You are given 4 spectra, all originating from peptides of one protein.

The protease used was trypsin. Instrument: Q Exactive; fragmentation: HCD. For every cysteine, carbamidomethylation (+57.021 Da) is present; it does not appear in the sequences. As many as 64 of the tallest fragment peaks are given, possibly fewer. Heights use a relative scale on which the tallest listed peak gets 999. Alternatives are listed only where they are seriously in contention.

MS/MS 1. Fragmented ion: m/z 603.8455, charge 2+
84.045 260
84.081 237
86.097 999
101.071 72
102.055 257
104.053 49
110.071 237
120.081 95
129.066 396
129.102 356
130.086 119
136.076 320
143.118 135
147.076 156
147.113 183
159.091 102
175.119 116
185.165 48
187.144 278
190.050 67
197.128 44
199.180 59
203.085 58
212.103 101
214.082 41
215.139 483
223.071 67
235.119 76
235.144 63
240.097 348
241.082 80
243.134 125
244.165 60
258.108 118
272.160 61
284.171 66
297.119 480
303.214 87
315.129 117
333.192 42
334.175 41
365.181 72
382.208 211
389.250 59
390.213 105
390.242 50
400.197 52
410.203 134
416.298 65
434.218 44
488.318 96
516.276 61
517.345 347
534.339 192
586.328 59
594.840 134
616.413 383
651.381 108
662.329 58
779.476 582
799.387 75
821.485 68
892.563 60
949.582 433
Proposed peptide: EQGLYVTIRK
Confidence in the match: 99%
Marked peaks: 84.045 (imm(E-H2O)), 84.081 (imm(K-NH3)), 86.097 (imm(L/I)), 101.071 (imm(Q)), 102.055 (a1), 129.102 (y1-H2O), 130.086 (y1-NH3), 136.076 (imm(Y)), 147.113 (y1), 187.144 (int TI-CO), 197.128 (int TI-H2O), 215.139 (int TI), 240.097 (b2-H2O), 241.082 (b2-NH3), 258.108 (b2), 297.119 (b3-H2O), 303.214 (y2), 315.129 (b3), 334.175 (int GLY), 390.242 (y6²⁺), 410.203 (b4-H2O), 416.298 (y3), 517.345 (y4), 594.840 (precursor-H2O²⁺), 616.413 (y5), 779.476 (y6), 892.563 (y7), 949.582 (y8)

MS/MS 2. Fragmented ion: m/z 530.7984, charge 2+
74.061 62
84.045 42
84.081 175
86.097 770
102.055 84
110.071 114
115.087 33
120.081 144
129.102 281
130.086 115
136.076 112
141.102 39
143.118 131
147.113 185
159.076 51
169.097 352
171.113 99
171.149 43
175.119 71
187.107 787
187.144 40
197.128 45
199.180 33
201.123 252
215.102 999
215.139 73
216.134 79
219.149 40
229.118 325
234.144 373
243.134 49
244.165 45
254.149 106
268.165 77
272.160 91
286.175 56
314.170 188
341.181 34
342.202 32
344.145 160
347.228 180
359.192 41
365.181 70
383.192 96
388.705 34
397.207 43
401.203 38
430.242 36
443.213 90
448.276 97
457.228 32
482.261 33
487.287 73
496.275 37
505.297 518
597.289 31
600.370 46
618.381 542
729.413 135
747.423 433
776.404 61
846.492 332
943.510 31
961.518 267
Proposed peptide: VDVEIGTLSK
Confidence in the match: 99%
Marked peaks: 74.061 (imm(T)), 84.045 (imm(E-H2O)), 84.081 (imm(K-NH3)), 86.097 (imm(L/I)), 102.055 (imm(E)), 129.102 (y1-H2O), 130.086 (y1-NH3), 143.118 (int IG-CO), 147.113 (y1), 159.076 (int GT), 171.113 (int IG), 187.107 (a2), 187.144 (int TL-CO), 197.128 (int TL-H2O), 201.123 (int LS), 215.102 (b2), 215.139 (int TL), 216.134 (y2-H2O), 229.118 (int VE), 234.144 (y2), 243.134 (int EI), 254.149 (int IGT-H2O), 272.160 (int IGT), 286.175 (a3), 314.170 (b3), 342.202 (int VEI), 344.145 (int DVE), 347.228 (y3), 359.192 (int GTLS), 401.203 (int EIGT), 443.213 (b4), 448.276 (y4), 457.228 (int DVEI), 487.287 (y5-H2O), 505.297 (y5), 600.370 (y6-H2O), 618.381 (y6), 729.413 (y7-H2O), 747.423 (y7), 846.492 (y8), 943.510 (y9-H2O), 961.518 (y9)

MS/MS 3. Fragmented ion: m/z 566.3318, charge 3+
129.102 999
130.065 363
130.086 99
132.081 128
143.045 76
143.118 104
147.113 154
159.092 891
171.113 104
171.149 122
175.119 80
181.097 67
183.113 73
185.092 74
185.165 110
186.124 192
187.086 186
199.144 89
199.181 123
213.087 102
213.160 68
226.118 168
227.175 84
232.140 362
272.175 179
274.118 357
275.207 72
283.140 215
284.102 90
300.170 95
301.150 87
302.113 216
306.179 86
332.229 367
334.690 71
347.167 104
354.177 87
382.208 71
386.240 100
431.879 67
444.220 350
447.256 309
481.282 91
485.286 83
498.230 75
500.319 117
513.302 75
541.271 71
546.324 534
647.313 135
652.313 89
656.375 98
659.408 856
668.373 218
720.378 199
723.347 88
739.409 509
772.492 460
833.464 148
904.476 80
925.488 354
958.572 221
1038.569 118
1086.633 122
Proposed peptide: KIGSPQGAWIIVDGKK
Confidence in the match: 99%
Marked peaks: 129.102 (y1-H2O), 130.086 (y1-NH3), 143.118 (int IG-CO), 147.113 (y1), 159.092 (imm(W)), 171.113 (int IG), 185.092 (int SP), 185.165 (int IV-CO), 186.124 (int GK), 199.181 (int II-CO), 213.160 (int IV), 226.118 (int PQ), 227.175 (int II), 272.175 (int WI-CO), 275.207 (y2), 283.140 (int PQG), 300.170 (int WI), 301.150 (int DGK), 306.179 (b6²⁺), 332.229 (y3), 334.690 (b7²⁺), 354.177 (int PQGA), 386.240 (b4), 447.256 (y4), 546.324 (y5), 656.375 (y12²⁺), 659.408 (y6), 668.373 (b7), 739.409 (b8), 772.492 (y7), 925.488 (b9), 958.572 (y8), 1038.569 (b10), 1086.633 (y10)

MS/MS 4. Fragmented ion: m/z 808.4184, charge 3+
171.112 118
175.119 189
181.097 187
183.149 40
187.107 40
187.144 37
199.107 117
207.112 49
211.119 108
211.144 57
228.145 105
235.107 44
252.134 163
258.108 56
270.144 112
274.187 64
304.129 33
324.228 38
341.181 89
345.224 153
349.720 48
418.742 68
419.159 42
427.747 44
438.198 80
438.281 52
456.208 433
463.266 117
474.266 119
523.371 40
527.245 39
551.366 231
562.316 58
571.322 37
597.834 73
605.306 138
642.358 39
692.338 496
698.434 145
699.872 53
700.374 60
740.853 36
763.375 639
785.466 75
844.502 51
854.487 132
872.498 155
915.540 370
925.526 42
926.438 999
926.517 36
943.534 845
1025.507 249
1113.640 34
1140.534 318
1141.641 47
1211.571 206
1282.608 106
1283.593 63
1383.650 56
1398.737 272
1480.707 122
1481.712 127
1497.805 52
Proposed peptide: ARPLLFSSAPTAADVYASMEAVR
Confidence in the match: 99%
Marked peaks: 171.112 (int AV), 175.119 (y1), 181.097 (int PT-H2O), 183.149 (int PL-CO), 199.107 (int PT), 207.112 (int FS-CO), 211.119 (b2-NH3), 211.144 (int PL), 228.145 (b2), 235.107 (int FS), 252.134 (int APT-H2O), 258.108 (int AAD), 270.144 (int APT), 274.187 (y2), 324.228 (int PLL), 341.181 (int APTA), 345.224 (y3), 349.720 (b6²⁺), 419.159 (int ASME), 427.747 (b8-H2O²⁺), 438.281 (b4), 456.208 (int PTAAD), 463.266 (b9-H2O²⁺), 474.266 (y4), 523.371 (a5), 551.366 (b5), 562.316 (b11-H2O²⁺), 571.322 (b11²⁺), 597.834 (b12-H2O²⁺), 605.306 (y5), 642.358 (b13²⁺), 692.338 (y6), 698.434 (b6), 699.872 (b14²⁺), 700.374 (b14²⁺ 13C), 740.853 (y14²⁺), 763.375 (y7), 785.466 (b7), 844.502 (a8), 854.487 (b8-H2O), 872.498 (b8), 915.540 (a9), 925.526 (b9-H2O), 926.438 (y8), 926.517 (b9-NH3), 943.534 (b9), 1025.507 (y9), 1113.640 (a11), 1140.534 (y10), 1141.641 (b11), 1211.571 (y11), 1282.608 (y12), 1383.650 (y13), 1398.737 (b14), 1480.707 (y14), 1481.712 (y14 13C), 1497.805 (b15)

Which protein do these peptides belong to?
8-amino-7-oxononanoate synthase (COPRO5265_1289, B5Y9Z4, Coprothermobacter proteolyticus).

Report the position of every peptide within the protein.
EQGLYVTIRK (15-24), KIGSPQGAWIIVDGKK (24-39), VDVEIGTLSK (230-239), ARPLLFSSAPTAADVYASMEAVR (262-284).

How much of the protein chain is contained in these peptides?
The sequence coverage is 58 of 393 residues, equal to 15%.